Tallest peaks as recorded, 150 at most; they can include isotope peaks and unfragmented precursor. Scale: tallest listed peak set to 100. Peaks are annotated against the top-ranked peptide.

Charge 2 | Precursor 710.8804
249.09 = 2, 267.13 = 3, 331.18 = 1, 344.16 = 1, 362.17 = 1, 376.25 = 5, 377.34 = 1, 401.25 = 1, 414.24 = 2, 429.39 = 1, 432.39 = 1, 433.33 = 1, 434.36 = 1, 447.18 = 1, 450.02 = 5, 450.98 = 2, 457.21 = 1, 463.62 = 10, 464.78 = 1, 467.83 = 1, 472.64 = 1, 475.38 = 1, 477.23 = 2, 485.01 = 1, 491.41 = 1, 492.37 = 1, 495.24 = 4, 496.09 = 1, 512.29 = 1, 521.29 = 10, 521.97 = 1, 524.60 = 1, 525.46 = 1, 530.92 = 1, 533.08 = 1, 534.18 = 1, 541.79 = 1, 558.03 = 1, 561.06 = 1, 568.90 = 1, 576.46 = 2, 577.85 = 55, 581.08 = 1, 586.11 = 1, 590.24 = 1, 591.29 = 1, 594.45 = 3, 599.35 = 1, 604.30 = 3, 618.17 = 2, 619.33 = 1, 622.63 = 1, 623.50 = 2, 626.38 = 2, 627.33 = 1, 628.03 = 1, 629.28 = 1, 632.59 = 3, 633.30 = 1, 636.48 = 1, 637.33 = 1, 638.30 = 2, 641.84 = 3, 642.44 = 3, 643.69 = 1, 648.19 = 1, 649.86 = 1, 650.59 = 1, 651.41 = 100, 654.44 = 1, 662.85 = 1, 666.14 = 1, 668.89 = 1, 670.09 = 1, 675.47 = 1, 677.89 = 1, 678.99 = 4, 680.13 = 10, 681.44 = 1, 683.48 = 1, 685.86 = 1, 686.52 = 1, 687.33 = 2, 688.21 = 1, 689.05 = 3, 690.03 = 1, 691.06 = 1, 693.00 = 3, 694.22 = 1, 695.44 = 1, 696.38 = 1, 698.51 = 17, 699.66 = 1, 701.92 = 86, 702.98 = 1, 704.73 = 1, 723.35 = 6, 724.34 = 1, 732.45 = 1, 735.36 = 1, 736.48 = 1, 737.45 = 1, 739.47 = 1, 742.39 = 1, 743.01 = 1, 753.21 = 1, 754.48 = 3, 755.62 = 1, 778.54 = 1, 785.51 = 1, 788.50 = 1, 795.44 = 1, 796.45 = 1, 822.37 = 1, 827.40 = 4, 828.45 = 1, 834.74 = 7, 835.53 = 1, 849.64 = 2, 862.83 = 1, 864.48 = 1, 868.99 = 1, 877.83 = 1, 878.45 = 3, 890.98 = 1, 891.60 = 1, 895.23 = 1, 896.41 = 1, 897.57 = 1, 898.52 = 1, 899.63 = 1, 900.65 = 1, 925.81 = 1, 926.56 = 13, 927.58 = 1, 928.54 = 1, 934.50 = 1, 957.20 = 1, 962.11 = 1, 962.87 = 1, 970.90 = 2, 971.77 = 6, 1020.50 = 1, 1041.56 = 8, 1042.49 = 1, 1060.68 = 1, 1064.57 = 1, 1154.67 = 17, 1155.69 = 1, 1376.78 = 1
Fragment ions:
267.13  y2+
495.24  y4+
594.45  y5+
723.35  y6+
698.51  b5+
827.40  b6+
926.56  b7+
1041.56  b8+
1154.67  b9+
477.23  y4-H2O+
701.92  parent-H2O++
496.09  y4+ 13C
699.66  b5+ 13C
724.34  y6+ 13C
828.45  b6+ 13C
927.58  b7+ 13C
1042.49  b8+ 13C
1155.69  b9+ 13C
Sequence: [+229.1629]-GNPTVEVDLFT
Conf.: 0.99
Mods: a TMT 6/10/11-plex tag on the N-terminus
Calculated mass: 1419.7449 Da
Intensity explained: 34%
Cleavages seen: 5 of 10
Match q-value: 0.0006

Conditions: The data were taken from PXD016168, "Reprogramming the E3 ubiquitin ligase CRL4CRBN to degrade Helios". The sample was obtained from Homo sapiens. The enzyme used for digestion was trypsin. Setup: Orbitrap Fusion Lumos, CID. MS2 resolution: low (0.5 m/z tolerance).